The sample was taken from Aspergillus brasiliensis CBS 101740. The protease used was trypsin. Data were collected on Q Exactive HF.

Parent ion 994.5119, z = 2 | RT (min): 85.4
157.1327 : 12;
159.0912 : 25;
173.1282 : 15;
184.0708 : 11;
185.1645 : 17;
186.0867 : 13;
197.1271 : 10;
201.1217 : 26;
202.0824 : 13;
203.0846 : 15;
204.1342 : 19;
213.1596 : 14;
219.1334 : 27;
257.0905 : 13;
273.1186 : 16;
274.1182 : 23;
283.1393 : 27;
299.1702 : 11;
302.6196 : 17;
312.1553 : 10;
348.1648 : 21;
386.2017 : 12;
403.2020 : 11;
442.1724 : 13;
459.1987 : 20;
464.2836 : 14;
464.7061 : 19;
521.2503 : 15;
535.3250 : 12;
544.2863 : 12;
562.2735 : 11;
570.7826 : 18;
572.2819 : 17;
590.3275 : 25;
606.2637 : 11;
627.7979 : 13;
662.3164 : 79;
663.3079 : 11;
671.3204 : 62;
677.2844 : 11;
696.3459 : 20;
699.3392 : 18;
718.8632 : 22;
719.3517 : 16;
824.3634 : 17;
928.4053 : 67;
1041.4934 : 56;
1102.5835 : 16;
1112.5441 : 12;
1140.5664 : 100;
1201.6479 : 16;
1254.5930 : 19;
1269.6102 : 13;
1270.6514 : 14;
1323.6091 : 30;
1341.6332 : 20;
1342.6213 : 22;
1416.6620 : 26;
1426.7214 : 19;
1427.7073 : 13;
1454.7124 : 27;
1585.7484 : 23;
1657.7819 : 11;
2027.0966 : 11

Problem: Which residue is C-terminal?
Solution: L/I, that is, leucine or isoleucine.

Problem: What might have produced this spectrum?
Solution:
- ALRENDNDIVNSIMALSI (99%)

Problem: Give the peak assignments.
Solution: 219.13 = y2 +SI, 699.34 = b6, 928.41 = b8 +ND, 1041.49 = b9 +I, 521.25 = b9 2+, 1140.57 = b10 +V, 570.78 = b10 2+, 1254.59 = b11 +N, 627.80 = b11 2+, 1341.63 = b12 +S, 671.32 = b12 2+, 1454.71 = b13 +I, 1585.75 = b14 +M, 201.12 = y2-H2O, 562.27 = b10-NH3 2+, 1323.61 = b12-H2O, 662.32 = b12-H2O 2+, 718.86 = b13-H2O 2+, 719.35 = b13-NH3 2+, 157.13 = a2, 1426.72 = a13, 184.07 = internal NS-H2O, 185.16 = internal IV-CO, 202.08 = internal NS, 203.08 = internal MA, 213.16 = internal IV, 403.20 = internal SIMA
Likely interfering peptide: WSGQIFEPVDYMAFIGK (2+, m/z 994.48): 204.13 = y2, 274.12 = b2, 459.20 = b4, 464.28 = y4, 535.33 = y5, 572.28 = b5, 1269.61 = y11